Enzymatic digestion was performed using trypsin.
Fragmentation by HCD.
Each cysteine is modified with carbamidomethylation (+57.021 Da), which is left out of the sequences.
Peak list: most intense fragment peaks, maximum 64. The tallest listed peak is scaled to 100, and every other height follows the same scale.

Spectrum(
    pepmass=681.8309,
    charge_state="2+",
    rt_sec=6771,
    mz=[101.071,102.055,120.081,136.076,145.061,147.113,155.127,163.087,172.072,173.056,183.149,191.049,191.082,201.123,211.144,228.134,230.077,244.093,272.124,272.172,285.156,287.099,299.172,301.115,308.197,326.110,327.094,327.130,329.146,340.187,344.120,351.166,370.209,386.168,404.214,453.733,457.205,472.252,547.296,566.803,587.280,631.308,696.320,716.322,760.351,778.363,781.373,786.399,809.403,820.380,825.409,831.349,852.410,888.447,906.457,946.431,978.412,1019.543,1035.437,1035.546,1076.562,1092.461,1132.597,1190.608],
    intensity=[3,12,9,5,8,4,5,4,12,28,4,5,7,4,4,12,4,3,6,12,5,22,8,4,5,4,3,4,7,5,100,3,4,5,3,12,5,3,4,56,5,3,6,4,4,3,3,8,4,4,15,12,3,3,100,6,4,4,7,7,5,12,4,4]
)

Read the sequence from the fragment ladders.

The precursor is at m/z 681.8309, its charge is 2+, and its neutral mass is 1361.647 Da.

y-ion ladder, read starting at the C-terminus, from H2O plus a proton (19.018):
y1 147.113: +128.095 = K
y3 404.214: +257.101 = maybe A + W, or C(+57.02) + P, or E + Q; order not shown
y5 696.320: +292.106 = maybe E + Y; order not shown
y6 809.403: +113.083 = L/I
y7 906.457: +97.054 = P
y8 1019.543: +113.086 = L/I
y9 1076.562: +57.019 = G
y10 1190.608: +114.046 = N
Step from the last y ion to MH+: 172.05 = maybe D + G; order not shown

The b ions, taken from the N-terminus, build up from a proton (1.007):
b? 173.056: +172.049 = maybe D + G; order not shown
b? 287.099: +114.043 = N
b? 344.120: +57.021 = G
b? 457.205: +113.085 = L/I

Sequence with mass gaps: <172.049>NGLPL<292.106><257.101>K. L = Leu or Ile.

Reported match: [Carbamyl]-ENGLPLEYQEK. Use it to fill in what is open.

172.049: [Carbamyl]-E, 172.048 by calculation
292.106: EY, 292.106 by calculation
257.101: QE, 257.101 by calculation
Peptide mass: 1361.646 Da (calculated).

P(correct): 99%
Interpreted peaks: 101.071 -> Q immonium | 102.055 -> E immonium | 136.076 -> Y immonium | 145.061 -> a1 | 147.113 -> y1 | 172.072 -> int(NG) | 173.056 -> b1 | 183.149 -> int(LP-28) | 211.144 -> int(LP) | 285.156 -> int(NGL) | 287.099 -> b2 | 326.110 -> b3-18 | 327.094 -> b3-17 | 340.187 -> int(PLE) | 344.120 -> b3 | 404.214 -> y3 | 453.733 -> y7^2+ | 457.205 -> b4 | 631.308 -> int(PLEYQ) | 696.320 -> y5 | 760.351 -> int(PLEYQE) | 809.403 -> y6 | 888.447 -> y7-18 | 906.457 -> y7 | 1019.543 -> y8 | 1076.562 -> y9 | 1190.608 -> y10